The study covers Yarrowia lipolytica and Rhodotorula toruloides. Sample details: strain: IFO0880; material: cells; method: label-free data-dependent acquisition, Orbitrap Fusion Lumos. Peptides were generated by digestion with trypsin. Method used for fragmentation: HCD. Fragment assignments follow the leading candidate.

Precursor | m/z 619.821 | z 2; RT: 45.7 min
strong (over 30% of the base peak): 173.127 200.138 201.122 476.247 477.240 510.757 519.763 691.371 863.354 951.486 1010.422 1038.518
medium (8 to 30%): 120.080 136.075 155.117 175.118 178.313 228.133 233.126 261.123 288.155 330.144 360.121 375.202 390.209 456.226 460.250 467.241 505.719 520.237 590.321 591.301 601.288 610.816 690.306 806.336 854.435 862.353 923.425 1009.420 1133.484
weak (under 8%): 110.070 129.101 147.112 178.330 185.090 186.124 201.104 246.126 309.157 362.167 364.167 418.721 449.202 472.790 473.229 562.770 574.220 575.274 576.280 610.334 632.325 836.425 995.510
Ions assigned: 476.247 y9(2+), 951.486 y9, 519.763 y10(2+), 1038.518 y10, 691.371 y7, 173.127 a2, 201.122 b2, 510.757 y10-18(2+), 477.240 y5, 590.321 y6, 854.435 y8, 288.155 b3, 467.241 y9-18(2+), 390.209 y4, 136.075 Y immonium, 261.123 internal PY, 233.126 internal PY-28, 175.118 y1, 610.816 prec-18(2+), 449.202 internal SPYT, 362.167 internal PYT, 836.425 y8-18, 185.090 internal SP
Assignment: SLSPYTLSGASR (high, 99%)
Mods: none | Monoisotopic mass: 1237.6303 Da | Bond coverage: 8 of 11 | Neutral mass: 1237.627 Da | Termini: one end was not made by the enzyme | Residues the ladder does not order: S1-L2, G9-S11